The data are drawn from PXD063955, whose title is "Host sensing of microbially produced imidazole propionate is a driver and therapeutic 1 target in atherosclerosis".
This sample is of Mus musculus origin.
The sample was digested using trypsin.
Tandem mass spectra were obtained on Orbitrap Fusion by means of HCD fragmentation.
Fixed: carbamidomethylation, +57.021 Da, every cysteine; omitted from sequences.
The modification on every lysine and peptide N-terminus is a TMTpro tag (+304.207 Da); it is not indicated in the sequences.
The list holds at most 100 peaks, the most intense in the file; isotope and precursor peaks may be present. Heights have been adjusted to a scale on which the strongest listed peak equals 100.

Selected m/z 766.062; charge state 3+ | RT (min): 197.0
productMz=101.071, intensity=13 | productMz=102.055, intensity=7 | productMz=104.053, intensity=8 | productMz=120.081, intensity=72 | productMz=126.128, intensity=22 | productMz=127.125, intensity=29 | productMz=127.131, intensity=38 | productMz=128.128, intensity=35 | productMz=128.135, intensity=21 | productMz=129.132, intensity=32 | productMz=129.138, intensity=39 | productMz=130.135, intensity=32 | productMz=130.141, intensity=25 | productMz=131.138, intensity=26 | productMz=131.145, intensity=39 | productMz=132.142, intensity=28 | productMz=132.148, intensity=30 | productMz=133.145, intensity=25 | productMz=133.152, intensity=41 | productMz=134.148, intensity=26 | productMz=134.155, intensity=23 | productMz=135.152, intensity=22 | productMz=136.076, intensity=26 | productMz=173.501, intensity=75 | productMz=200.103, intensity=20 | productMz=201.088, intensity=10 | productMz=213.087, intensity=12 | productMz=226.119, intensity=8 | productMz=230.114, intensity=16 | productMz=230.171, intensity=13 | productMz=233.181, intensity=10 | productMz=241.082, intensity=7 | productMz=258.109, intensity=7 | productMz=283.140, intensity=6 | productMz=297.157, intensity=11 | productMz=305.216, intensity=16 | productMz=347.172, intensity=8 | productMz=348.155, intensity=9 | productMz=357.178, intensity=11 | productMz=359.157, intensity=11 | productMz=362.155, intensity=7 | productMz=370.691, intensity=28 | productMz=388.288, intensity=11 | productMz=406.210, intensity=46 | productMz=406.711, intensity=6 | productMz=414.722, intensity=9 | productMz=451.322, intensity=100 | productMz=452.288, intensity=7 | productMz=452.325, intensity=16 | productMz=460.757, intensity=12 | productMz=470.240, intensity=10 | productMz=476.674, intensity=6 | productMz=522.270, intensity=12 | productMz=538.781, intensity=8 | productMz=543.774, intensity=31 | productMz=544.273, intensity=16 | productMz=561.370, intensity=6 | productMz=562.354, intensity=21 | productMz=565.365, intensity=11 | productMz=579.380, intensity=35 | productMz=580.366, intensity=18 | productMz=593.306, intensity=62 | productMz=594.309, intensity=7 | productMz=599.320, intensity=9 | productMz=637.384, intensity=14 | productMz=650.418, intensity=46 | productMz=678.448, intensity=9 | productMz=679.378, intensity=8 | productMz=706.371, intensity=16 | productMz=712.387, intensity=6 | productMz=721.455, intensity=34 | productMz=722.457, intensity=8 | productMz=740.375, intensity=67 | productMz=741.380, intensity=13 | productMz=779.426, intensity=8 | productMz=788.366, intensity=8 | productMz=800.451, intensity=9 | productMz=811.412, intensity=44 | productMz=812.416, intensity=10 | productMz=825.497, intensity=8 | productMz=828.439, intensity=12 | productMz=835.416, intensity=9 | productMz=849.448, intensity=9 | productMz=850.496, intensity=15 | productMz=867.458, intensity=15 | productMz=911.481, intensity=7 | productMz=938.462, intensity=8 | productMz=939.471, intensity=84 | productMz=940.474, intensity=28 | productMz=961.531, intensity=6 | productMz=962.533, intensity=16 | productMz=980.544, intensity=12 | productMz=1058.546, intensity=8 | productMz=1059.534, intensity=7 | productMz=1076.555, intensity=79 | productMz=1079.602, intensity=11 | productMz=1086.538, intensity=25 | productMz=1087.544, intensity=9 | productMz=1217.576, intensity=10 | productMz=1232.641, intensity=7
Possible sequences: {"GCAFAQFMTQEAAQK": 0.99}
Theoretical neutral mass: 2295.1637 Da
Bonds covered: 12 of 14
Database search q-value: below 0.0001
Source protein: RNA-binding protein 28 (Rbm28, Q8CGC6)
Protein positions: 367-381
Taxon: Mus musculus
Fragment annotation: imm. Q (101.07) | imm. E (102.06) | imm. M (104.05) | imm. F (120.08) | tag reporter (126.13) | tag reporter (127.13) | tag reporter (127.13) | tag reporter (128.13) | tag reporter (128.14) | tag reporter (129.13) | tag reporter (129.14) | tag reporter (130.14) | tag reporter (130.14) | tag reporter (131.14) | tag reporter (131.15) | tag reporter (132.14) | tag reporter (132.15) | tag reporter (133.15) | tag reporter (133.15) | tag reporter (134.15) | tag reporter (134.16) | tag reporter (135.15) | internal-AQ (200.10) | internal-EA (201.09) | internal-TQ (230.11) | internal-QE (258.11) | intact tag (305.22) | internal-FAQ (347.17) | internal-TQE (359.16) | y1 (451.32) | y1 iso1 (452.33) | b2 (522.27) | y2-H2O (561.37) | y2-NH3 (562.35) | y2 (579.38) | b3 (593.31) | b3 iso1 (594.31) | y3 (650.42) | y4 (721.46) | y4 iso1 (722.46) | b4 (740.38) | b4 iso1 (741.38) | b5 (811.41) | b5 iso1 (812.42) | y5 (850.50) | a6 (911.48) | b6 (939.47) | b6 iso1 (940.47) | y6-NH3 (961.53) | a7 (1058.55) | y7 (1079.60) | b7 (1086.54) | b7 iso1 (1087.54) | b8 (1217.58)